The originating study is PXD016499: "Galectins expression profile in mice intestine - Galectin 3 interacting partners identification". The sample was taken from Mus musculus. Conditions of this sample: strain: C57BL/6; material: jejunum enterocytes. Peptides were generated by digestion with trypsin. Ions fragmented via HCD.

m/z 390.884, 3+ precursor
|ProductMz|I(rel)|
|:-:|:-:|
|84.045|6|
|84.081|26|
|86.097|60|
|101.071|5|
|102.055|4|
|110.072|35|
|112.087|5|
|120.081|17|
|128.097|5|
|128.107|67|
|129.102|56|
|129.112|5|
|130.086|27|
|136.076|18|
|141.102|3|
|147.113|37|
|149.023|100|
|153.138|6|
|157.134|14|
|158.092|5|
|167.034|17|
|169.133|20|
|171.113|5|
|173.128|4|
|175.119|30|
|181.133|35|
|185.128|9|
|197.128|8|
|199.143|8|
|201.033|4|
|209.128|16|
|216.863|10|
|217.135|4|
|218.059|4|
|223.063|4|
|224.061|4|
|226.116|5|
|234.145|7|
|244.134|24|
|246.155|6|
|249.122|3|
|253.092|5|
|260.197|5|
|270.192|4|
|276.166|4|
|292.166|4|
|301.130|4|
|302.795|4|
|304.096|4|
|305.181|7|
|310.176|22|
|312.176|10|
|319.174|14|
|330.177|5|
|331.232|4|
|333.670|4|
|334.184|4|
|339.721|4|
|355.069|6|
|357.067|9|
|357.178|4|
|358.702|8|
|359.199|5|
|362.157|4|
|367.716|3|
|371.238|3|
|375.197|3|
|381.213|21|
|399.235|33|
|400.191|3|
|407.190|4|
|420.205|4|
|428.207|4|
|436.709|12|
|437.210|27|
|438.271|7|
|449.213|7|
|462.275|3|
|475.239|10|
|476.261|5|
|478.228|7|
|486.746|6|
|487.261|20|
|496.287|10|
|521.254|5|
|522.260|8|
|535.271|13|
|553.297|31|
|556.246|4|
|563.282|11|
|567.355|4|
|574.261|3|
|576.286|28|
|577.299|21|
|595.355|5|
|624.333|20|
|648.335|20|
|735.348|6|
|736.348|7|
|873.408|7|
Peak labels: y1 +R 175.119 | y2 +H 312.176 | y3 +Y 475.239 | y4 +T 576.286 | b2 +RL 270.192 | b3 +E 399.235 | b4 +P 496.287 | b5 +V 595.355 | y1-NH3 158.092 | a1 129.112 | a3 371.238 | imm E-H2O 84.045 | imm L/I 86.097 | imm E 102.055 | imm H 110.072 | imm R-NH3 112.087 | imm Y 136.076
Top hit: RLEPVTYHR, 99%
PTMs: none | Elemental formula: C52H83N17O14 | Calculated monoisotopic mass: 1169.6305 Da | Explained intensity: 22% | Backbone bonds with an ion: 7 of 8 | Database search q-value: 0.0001 | From protein: Rho-related GTP-binding protein RhoD (Rhod, P97348) | Location: 147-155
Apparently also in the isolation window: VPVHDVTDASK/3 at m/z 389.87, with y1 147.113 | b2 197.128 | y2 234.145 | y3 305.181 | y4 420.205 | y5 521.254 | y7 735.348